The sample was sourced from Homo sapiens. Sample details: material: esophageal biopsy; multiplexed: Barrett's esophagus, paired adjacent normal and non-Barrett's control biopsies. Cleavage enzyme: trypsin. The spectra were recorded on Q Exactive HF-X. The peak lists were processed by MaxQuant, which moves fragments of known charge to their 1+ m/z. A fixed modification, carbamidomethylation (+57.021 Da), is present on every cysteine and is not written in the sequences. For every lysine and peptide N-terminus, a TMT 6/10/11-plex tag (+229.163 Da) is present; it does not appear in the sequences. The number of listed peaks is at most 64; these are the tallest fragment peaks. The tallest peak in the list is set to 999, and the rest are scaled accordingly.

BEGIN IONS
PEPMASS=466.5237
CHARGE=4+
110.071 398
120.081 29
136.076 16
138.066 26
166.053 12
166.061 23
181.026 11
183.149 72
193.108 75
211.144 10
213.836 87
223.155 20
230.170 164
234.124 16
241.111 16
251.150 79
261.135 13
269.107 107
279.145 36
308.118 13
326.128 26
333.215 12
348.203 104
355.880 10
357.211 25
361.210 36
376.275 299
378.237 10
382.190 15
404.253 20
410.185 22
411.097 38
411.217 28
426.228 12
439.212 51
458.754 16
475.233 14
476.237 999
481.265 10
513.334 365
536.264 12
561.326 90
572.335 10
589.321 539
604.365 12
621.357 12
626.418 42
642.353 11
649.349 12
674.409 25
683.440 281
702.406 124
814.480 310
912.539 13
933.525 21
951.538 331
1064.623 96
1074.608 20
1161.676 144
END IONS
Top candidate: MDLLPLHMGLHK - high, 99%
Modified residues: only the fixed ones | Calculated mass: 1862.0676 Da | Intensity explained: 88% | Cleavages seen: 11 of 11
Marked peaks:
| m/z | ion |
|---|---|
| 110.071 | H immonium |
| 183.149 | int(LP-CO) |
| 211.144 | int(LP) |
| 223.155 | int(LH-CO) |
| 230.170 | whole tag |
| 241.111 | int(HM-CO) |
| 251.150 | int(LH) |
| 269.107 | int(HM) |
| 326.128 | int(HMG) |
| 333.215 | a1 |
| 348.203 | int(PLH) |
| 361.210 | b1 |
| 376.275 | y1 |
| 382.190 | int(LHM) |
| 439.212 | int(LHMG) |
| 476.237 | b2 |
| 513.334 | y2 |
| 536.264 | int(PLHMG) |
| 561.326 | a3 |
| 589.321 | b3 |
| 626.418 | y3 |
| 649.349 | int(PLHMGL) |
| 674.409 | a4 |
| 683.440 | y4 |
| 702.406 | b4 |
| 814.480 | y5 |
| 912.539 | b6 |
| 951.538 | y6 |
| 1064.623 | y7 |
| 1161.676 | y8 |